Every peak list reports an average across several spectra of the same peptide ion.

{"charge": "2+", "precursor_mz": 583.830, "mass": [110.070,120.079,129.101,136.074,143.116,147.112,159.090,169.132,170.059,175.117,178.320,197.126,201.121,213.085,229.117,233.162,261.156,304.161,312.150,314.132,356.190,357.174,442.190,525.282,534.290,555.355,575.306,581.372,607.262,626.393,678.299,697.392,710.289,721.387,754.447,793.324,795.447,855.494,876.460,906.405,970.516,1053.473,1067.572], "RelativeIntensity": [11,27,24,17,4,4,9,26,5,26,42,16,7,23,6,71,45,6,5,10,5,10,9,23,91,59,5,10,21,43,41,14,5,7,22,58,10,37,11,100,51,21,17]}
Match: VPDTQAPLGIR (high, 99%)
Mods: none
Calculated mass: 1165.6455 Da
Explained intensity: 42%
Bond coverage: 7 of 10
Source protein: Phenylalanine--tRNA ligase beta subunit (pheT, P07395)
Residues: 577-587
Order taken from the database: P7-I10
Fragment ions: {"y10 2+": 534.290, "y5": 555.355, "y9": 970.516, "y6": 626.393, "y8": 855.494, "y1": 175.117, "a2": 169.132, "y10-H2O 2+": 525.282, "y7": 754.447, "y10": 1067.572, "b2": 197.126, "int(PDT)": 314.132, "int(PDTQ)": 442.190, "b3": 312.150, "precursor-NH3 2+": 575.306}

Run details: The specimen is from Escherichia coli. Fragment ions were generated by HCD.